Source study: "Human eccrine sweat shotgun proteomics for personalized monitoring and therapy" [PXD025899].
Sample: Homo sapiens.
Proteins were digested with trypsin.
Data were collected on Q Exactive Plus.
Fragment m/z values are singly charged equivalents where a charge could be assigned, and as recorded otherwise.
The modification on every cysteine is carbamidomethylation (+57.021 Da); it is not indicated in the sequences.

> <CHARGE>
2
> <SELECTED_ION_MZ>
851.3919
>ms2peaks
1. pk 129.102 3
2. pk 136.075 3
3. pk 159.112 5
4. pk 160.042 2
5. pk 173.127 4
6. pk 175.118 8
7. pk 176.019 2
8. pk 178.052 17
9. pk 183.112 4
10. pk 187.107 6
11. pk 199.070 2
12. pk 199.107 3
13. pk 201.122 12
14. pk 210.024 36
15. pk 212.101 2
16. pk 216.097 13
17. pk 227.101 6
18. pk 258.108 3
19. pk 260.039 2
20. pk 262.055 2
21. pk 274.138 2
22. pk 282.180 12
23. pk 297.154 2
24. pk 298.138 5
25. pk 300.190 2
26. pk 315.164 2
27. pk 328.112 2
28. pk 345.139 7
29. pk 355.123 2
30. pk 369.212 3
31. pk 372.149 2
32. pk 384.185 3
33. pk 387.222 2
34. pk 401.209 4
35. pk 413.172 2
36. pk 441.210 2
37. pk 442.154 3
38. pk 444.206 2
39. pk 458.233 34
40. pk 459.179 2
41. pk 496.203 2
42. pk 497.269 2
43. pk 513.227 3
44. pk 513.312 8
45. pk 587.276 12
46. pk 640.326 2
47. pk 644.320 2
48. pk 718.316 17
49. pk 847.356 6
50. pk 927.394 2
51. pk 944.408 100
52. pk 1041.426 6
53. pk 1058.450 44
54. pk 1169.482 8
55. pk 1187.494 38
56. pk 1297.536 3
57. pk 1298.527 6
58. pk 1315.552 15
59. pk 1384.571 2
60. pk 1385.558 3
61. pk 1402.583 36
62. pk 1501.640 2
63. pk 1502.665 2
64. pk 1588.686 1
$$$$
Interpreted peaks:
m/z 175.12: y1+ +R
m/z 401.21: y3+ +PE
m/z 458.23: y4+ +G
m/z 587.28: y5+ +E
m/z 718.32: y6+ +M
m/z 847.36: y7+ +E
m/z 944.41: y8+ +P
m/z 1058.45: y9+ +N
m/z 1187.49: y10+ +E
m/z 1315.55: y11+ +Q
m/z 1402.58: y12+ +S
m/z 1501.64: y13+ +V
m/z 1588.69: y14+ +S
m/z 201.12: b2+ +LS
m/z 300.19: b3+ +V
m/z 387.22: b4+ +S
m/z 644.32: b6+ +QE
m/z 384.19: y3-NH3+
m/z 441.21: y4-NH3+
m/z 1041.43: y9-NH3+
m/z 1169.48: y10-H2O+
m/z 1297.54: y11-H2O+
m/z 1298.53: y11-NH3+
m/z 1384.57: y12-H2O+
m/z 1385.56: y12-NH3+
m/z 183.11: b2-H2O+
m/z 282.18: b3-H2O+
m/z 369.21: b4-H2O+
m/z 497.27: b5-H2O+
m/z 173.13: a2+
m/z 159.11: int(SV-CO)
m/z 187.11: int(SV)
m/z 199.11: int(PE-CO)
m/z 212.10: int(NP)
m/z 216.10: int(SQ)
m/z 227.10: int(PE)
m/z 258.11: int(QE)
m/z 274.14: int(SVS)
m/z 297.15: int(VSQ-H2O)
m/z 315.16: int(VSQ)
m/z 345.14: int(SQE)
m/z 372.15: int(QEN)
m/z 444.21: int(VSQE)
m/z 459.18: int(SQEN)
Proposed sequence: LSVSQENPEMEGPER
Confidence in the match: very high, 99%
Modified residues: none
Chemical formula: C69H112N20O28S
Calculated mass: 1700.7676 Da
Error: +1.0 ppm
Intensity explained: 82%
Species: Homo sapiens
Order not fixed by the main ion series: P13-E14